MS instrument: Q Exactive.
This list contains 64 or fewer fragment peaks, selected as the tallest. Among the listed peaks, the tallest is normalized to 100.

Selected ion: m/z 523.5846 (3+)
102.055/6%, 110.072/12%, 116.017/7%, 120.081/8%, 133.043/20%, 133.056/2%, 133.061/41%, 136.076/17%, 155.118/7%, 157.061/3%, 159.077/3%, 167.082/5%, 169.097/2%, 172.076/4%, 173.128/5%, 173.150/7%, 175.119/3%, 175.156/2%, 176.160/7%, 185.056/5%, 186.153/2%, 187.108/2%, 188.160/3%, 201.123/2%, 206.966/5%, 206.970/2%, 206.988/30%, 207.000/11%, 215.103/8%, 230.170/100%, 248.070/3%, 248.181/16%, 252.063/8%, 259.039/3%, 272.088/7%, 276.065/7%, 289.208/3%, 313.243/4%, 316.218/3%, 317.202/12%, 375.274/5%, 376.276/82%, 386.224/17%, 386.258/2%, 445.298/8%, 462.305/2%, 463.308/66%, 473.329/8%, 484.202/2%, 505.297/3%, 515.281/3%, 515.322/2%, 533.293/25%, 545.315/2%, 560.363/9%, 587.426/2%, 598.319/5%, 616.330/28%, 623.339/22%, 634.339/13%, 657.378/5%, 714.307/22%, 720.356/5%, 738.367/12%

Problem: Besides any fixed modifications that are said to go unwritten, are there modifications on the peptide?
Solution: The answer is yes: a TMT 6/10/11-plex tag on the N-terminus, phosphorylation on S2, carbamidomethylation on C7 and a TMT 6/10/11-plex tag on K9.

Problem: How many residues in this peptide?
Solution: The peptide is 9 residues long.

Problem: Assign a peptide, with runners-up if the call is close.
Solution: [+229.1629]-SS[+79.9663]FTVDC[+57.0215]SK[+229.1629] [95%]

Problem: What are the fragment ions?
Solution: 120.081 imm(F); 133.043 imm(C(cam)); 230.170 whole tag; 289.208 a1; 317.202 b1; 376.276 y1; 386.224 b2-H3PO4; 445.298 y2-H2O; 463.308 y2; 484.202 b2; 533.293 b3-H3PO4; 623.339 y3; 634.339 b4-H3PO4; 714.307 b4-H2O; 720.356 y4-H2O; 738.367 y4

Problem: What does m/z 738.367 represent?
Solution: mz=738.367; ion=y4; description=the last 4 residues (DCSK), charge 1+